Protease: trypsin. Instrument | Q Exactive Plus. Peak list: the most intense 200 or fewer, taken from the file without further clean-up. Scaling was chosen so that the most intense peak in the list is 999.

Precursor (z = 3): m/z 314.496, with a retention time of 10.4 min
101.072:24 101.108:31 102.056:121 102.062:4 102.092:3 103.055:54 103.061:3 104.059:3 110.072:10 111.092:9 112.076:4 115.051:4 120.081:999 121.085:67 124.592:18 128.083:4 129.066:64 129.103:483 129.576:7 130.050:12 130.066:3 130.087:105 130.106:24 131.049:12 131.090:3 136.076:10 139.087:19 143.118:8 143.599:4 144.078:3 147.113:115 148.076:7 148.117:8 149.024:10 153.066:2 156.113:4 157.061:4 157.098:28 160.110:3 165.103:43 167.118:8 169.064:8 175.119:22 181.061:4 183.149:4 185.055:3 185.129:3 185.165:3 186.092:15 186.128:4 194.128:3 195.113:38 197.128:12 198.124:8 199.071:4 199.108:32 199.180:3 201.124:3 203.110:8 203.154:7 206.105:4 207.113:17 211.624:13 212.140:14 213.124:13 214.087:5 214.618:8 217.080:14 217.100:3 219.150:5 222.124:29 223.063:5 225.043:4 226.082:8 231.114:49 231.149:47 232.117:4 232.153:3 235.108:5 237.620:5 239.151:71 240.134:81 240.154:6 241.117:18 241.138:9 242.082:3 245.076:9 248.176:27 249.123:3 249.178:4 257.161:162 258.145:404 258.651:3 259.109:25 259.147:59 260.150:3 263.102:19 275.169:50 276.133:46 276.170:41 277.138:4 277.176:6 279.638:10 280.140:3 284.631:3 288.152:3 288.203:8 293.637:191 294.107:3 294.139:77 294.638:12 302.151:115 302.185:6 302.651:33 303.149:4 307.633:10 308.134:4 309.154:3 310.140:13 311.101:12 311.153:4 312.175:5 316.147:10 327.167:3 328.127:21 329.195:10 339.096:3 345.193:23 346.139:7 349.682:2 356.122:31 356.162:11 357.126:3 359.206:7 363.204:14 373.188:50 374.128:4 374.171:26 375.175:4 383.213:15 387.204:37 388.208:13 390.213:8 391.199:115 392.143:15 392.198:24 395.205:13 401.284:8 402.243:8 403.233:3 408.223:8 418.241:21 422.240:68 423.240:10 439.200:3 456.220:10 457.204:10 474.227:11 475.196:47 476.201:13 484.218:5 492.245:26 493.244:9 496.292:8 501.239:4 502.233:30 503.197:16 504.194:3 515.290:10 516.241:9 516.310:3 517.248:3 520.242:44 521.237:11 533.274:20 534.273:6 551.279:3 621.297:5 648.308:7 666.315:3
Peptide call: KFDEFQK
Chance of being right: 85%
Modified residues: none; Explained intensity: 61%; Backbone bonds with an ion: 5 of 6; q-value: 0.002; Measured neutral mass: 940.466 Da; Order taken from the database: K1-F2
Marked peaks: imm F at 120.081; y1-18 at 129.103; y2-17 at 258.145; y2-18 at 257.161; imm E at 102.056; b3 at 391.199; y1 at 147.113; y1-17 at 130.087; y3 at 422.240; imm F+i at 121.085; y2-17+i at 259.147; y2 at 275.169; b3-18 at 373.188; internal-FQ at 276.133; b4 at 520.242; a1 at 101.108; b4-18 at 502.233; a2 at 248.176; b3-17 at 374.171; a4 at 492.245; imm Q at 101.072; y4-18 at 533.274; internal-FD at 263.102; internal-FDE at 392.143; internal-DE-28 at 217.080; a3 at 363.204; y3(2+) at 211.624; y3+i at 423.240; internal-DE at 245.076; a4+i at 493.244; y1+i at 148.117; y3-17(2+) at 203.110; y2-17(2+) at 129.576; y4-18+i at 534.273; internal-FD-28 at 235.108; internal-FQ+i at 277.138; b3-17+i at 375.175; a2+i at 249.178; y1-17+i at 131.090; y5 at 666.315; y2-17+2i at 260.150; y4 at 551.279